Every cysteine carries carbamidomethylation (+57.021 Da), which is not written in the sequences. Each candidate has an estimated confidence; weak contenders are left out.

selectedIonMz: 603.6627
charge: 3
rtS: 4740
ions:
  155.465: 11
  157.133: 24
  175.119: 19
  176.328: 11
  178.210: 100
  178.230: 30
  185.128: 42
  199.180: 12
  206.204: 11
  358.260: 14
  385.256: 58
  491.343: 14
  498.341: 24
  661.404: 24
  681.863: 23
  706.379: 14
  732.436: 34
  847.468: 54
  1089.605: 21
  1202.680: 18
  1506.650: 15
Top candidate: LAVYCLK[GG]DAYLPLR (0.99)
Modifications: a diglycine remnant of ubiquitin on K7 | Chemical formula: C83H133N21O22S | Theoretical neutral mass: 1807.9655 Da | Error: +0.4 ppm | Backbone bonds with an ion: 10 of 13 | Source protein: DNA polymerase delta catalytic subunit (POLD1, P28340) | Order taken from the database: L1-A2, V3-Y4, P12-L13
Peak identities: a(2) at 157.133 | y(1) at 175.119 | b(2) at 185.128 | y(3) at 385.256 | y(4) at 498.341 | y(5) at 661.404 | y(10)^2+ at 681.863 | y(6) at 732.436 | y(7) at 847.468 | y(8) at 1089.605 | y(9) at 1202.680

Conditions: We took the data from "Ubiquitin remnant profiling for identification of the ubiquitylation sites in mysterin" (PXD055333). The sample analysed here came from Homo sapiens. Experimental condition: strain: HEK293T; material: cells; genotype: mysterin RZ finger mutant (H4509A) overexpression; extract: K-ε-GG ubiquitin remnant peptide enrichment. Enzyme used for proteolysis: trypsin. Instrument used: Orbitrap Fusion Lumos. Fragmentation used: HCD.